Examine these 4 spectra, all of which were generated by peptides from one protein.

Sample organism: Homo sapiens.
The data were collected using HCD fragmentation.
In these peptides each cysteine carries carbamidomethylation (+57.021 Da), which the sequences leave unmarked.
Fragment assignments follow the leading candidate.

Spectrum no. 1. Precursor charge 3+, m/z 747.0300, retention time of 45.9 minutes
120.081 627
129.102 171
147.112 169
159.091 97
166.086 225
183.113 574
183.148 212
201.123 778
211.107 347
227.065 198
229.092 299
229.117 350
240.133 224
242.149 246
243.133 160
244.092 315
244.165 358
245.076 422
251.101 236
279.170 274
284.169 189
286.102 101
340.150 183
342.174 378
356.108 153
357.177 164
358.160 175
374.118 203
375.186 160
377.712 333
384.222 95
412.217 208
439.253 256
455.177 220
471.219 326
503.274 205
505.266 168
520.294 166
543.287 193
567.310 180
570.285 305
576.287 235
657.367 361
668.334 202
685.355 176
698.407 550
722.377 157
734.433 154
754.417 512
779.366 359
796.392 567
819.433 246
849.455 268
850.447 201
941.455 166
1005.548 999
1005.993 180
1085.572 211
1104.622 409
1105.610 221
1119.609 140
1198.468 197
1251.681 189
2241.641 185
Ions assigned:
147.112,y1
284.169,y2
520.294,y4
734.433,y6
849.455,y7
1005.548,y9
503.274,y9++
1104.622,y10
1251.681,y11
819.433,y15++
941.455,y17++
1005.993,y18++
229.117,b2
358.160,b3
129.102,y1-H2O
211.107,b2-H2O
340.150,b3-H2O
455.177,b4-H2O
201.123,a2
356.108,int. EDE-H2O
374.118,int. EDE
120.081,F immonium
Call: EVEDEEGSLFVGVDTIHVHK
Probability correct: 0.99

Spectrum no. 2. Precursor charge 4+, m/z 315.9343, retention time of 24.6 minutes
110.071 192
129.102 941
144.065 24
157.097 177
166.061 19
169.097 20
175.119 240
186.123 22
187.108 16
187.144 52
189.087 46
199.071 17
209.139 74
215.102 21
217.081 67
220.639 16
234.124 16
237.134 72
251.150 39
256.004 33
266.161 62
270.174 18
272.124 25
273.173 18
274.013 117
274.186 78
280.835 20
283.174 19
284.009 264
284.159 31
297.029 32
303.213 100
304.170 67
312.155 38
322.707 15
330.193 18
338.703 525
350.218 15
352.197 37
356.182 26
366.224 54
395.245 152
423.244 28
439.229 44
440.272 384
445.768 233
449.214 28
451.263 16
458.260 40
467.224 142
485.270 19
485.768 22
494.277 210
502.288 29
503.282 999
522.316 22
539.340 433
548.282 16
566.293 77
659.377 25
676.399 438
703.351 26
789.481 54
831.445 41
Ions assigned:
175.119,y1
303.213,y2
440.272,y3
220.639,y3++
539.340,y4
270.174,y4++
676.399,y5
338.703,y5++
789.481,y6
395.245,y6++
445.768,y7++
503.282,y8++
157.097,b2
423.244,y3-NH3
522.316,y4-NH3
659.377,y5-NH3
330.193,y5-NH3++
494.277,y8-H2O++
129.102,a2
187.108,int. VD-CO
189.087,int. DT-CO
199.071,int. DT-H2O
209.139,int. HV-CO
215.102,int. VD
217.081,int. DT
237.134,int. HV
251.150,int. IH
266.161,int. HK
272.124,int. GVD
350.218,int. IHV
352.197,int. TIH
451.263,int. TIHV
467.224,int. DTIH
502.288,int. HVHK
110.071,H immonium
Call: VGVDTIHVHKR
Probability correct: 0.99

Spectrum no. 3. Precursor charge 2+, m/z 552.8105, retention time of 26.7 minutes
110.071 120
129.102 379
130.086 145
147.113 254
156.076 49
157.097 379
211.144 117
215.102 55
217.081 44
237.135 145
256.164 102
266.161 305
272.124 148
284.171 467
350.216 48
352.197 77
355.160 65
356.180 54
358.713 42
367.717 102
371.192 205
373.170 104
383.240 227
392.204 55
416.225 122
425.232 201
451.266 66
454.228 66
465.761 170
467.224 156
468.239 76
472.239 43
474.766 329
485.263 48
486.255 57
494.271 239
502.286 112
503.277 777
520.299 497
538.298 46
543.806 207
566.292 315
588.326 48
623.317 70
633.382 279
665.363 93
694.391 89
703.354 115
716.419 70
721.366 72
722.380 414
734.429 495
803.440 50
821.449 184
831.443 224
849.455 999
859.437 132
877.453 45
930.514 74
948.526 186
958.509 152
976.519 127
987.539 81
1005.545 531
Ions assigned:
147.113,y1
284.171,y2
383.240,y3
520.299,y4
633.382,y5
734.429,y6
367.717,y6++
849.455,y7
425.232,y7++
948.526,y8
474.766,y8++
1005.545,y9
503.277,y9++
157.097,b2
256.164,b3
371.192,b4
472.239,b5
722.380,b7
821.449,b8
958.509,b9
130.086,y1-NH3
266.161,y2-H2O
502.286,y4-H2O
716.419,y6-H2O
358.713,y6-H2O++
831.443,y7-H2O
416.225,y7-H2O++
930.514,y8-H2O
465.761,y8-H2O++
987.539,y9-H2O
494.271,y9-H2O++
454.228,b5-H2O
803.440,b8-H2O
129.102,a2
694.391,a7
543.806,precursor-H2O++
215.102,int. VD
217.081,int. DT
237.135,int. HV
272.124,int. GVD
350.216,int. IHV
352.197,int. TIH
373.170,int. GVDT
451.266,int. TIHV
467.224,int. DTIH
110.071,H immonium
Call: VGVDTIHVHK
Probability correct: 0.99

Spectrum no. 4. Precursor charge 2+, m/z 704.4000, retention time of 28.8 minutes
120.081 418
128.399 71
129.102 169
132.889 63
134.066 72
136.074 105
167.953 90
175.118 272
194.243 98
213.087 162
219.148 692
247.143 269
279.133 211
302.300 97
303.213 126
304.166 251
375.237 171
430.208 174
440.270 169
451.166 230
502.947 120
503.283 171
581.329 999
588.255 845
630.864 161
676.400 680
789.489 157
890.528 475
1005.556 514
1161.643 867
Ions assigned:
175.118,y1
303.213,y2
440.270,y3
676.400,y5
789.489,y6
890.528,y7
1005.556,y8
503.283,y8++
1161.643,y10
581.329,y10++
630.864,y11++
247.143,b2
304.166,b3
219.148,a2
120.081,F immonium
Call: FVGVDTIHVHKR
Probability correct: 0.90

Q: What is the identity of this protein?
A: Chymotrypsin-C (CTRC, Q99895).

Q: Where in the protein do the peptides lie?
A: EVEDEEGSLFVGVDTIHVHK (92-111), FVGVDTIHVHKR (101-112), VGVDTIHVHK (102-111), VGVDTIHVHKR (102-112).

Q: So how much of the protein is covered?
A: That is 21 of 268 residues, so 8%.